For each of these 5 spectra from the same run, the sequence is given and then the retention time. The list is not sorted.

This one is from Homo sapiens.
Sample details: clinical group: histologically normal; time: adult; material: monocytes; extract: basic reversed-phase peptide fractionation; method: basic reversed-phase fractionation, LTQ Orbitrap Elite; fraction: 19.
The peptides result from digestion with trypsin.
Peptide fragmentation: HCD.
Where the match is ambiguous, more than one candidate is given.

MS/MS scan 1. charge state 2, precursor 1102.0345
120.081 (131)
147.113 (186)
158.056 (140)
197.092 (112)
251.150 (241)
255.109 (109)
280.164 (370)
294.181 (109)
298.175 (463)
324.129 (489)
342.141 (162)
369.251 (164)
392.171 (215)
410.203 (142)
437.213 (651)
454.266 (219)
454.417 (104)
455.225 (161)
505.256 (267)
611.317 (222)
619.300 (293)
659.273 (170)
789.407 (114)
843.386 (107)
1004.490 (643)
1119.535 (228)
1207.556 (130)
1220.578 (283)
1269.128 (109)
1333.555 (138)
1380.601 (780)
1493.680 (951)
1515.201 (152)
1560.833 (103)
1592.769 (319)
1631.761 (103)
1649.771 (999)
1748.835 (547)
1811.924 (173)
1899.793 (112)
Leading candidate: (carb)-NPSIVGVLC(cam)TDSQGLNLGC(cam)R (0.99)
Matched peaks:
1649.771,y15
1493.680,y13
1380.601,y12
437.213,b4-H2O
1004.490,y9
1748.835,y16
324.129,b3-H2O
298.175,int PSI
280.164,int PSI-H2O
1592.769,y14
619.300,y5
1220.578,y11
505.256,y4
1119.535,y10
611.317,b6
454.266,int PSIVG
392.171,y3
1811.924,b17
369.251,int IVGV
342.141,b3
455.225,b4
158.056,b1
789.407,y7
255.109,b2
1631.761,y15-H2O
RT: 67.6 min

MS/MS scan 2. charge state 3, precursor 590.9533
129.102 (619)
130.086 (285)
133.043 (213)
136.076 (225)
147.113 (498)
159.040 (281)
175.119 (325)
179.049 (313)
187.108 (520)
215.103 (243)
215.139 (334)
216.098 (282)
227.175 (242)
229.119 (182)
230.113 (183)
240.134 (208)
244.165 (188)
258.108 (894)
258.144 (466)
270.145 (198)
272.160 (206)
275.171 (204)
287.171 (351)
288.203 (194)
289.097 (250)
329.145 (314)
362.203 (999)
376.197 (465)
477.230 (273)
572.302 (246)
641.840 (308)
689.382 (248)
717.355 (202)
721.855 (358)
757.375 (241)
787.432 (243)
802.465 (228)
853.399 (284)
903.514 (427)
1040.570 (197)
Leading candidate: (carb)-DVAC(cam)GANHTLVLDSQK (0.99)
Matched peaks:
362.203,y3
258.108,b2
129.102,y1-H2O
147.113,y1
258.144,y2-NH3
903.514,y8
721.855,y13^2
215.139,int TL
329.145,b3
641.840,y12^2
130.086,y1-NH3
216.098,int SQ
159.040,b1
477.230,y4
289.097,int AC(cam)G
689.382,y6
572.302,y5-H2O
757.375,y14^2
802.465,y7
133.043,imm(C(cam))
275.171,y2
1040.570,y9
230.113,a2
229.119,int LD
RT: 33.0 min

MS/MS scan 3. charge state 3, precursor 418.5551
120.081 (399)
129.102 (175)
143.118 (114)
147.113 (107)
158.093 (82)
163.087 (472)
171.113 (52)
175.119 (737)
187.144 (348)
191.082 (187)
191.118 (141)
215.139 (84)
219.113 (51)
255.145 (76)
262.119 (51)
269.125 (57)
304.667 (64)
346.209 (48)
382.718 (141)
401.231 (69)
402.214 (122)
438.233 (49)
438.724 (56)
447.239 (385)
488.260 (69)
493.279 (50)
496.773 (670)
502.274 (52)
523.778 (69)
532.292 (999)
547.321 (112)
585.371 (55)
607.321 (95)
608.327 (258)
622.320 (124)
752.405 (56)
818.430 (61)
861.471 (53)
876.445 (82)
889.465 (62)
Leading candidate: (carb)-FAVERPQAHR (0.99)
Matched peaks:
532.292,y9^2
175.119,y1
496.773,y8^2
163.087,a1
120.081,imm(F)
447.239,y7^2
608.327,y5
191.082,b1
382.718,y6^2
143.118,int AV-CO
876.445,y7-NH3
158.093,y1-NH3
523.778,y9-NH3^2
488.260,y8-NH3^2
304.667,y5^2
438.724,y7-NH3^2
171.113,int AV
262.119,b2
438.233,y7-H2O^2
RT: 20.7 min

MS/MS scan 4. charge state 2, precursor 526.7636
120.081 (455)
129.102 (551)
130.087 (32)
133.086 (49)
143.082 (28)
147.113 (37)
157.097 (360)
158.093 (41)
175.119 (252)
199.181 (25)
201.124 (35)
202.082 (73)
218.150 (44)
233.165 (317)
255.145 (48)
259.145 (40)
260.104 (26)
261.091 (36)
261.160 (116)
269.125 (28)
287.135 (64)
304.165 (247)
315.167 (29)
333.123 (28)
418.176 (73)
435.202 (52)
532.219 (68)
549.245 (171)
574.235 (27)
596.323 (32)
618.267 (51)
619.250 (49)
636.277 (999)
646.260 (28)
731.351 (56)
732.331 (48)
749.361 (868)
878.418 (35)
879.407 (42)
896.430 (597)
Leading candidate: (carb)-LFLSNMER (0.99)
Matched peaks:
636.277,y5
749.361,b6
896.430,y7
129.102,a1
120.081,imm(F)
157.097,b1
233.165,int FL-CO
175.119,y1
304.165,b2
549.245,y4
261.160,int FL
418.176,y3-NH3
202.082,int SN
532.219,y4-NH3
287.135,y2-NH3
731.351,b6-H2O
435.202,y3
618.267,y5-H2O
619.250,y5-NH3
879.407,y7-NH3
158.093,y1-NH3
261.091,int ME
201.124,int LS
315.167,int LSN
333.123,int SNM
RT: 66.0 min

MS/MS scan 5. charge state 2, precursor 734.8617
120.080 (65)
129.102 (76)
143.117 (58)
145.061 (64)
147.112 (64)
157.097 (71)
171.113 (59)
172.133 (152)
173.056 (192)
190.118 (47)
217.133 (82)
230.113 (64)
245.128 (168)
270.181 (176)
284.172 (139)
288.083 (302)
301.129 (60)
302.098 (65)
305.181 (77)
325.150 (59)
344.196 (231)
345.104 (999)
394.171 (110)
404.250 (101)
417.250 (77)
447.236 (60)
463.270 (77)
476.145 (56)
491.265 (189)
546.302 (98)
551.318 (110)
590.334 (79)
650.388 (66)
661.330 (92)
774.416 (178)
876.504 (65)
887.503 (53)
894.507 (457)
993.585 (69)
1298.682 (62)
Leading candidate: (carb)-EDGMVPFVFVGTK (0.99)
Matched peaks:
345.104,b3
894.507,y8
288.083,b2
344.196,int VPF
173.056,b1
491.265,int PFVF
245.128,int PF
551.318,y5
404.250,y4
217.133,int PF-CO
590.334,int PFVFV
305.181,y3
129.102,y1-H2O
157.097,int VG
993.585,y9
650.388,y6
876.504,y8-H2O
120.080,imm(F)
147.112,y1
145.061,a1
476.145,b4
RT: 71.1 min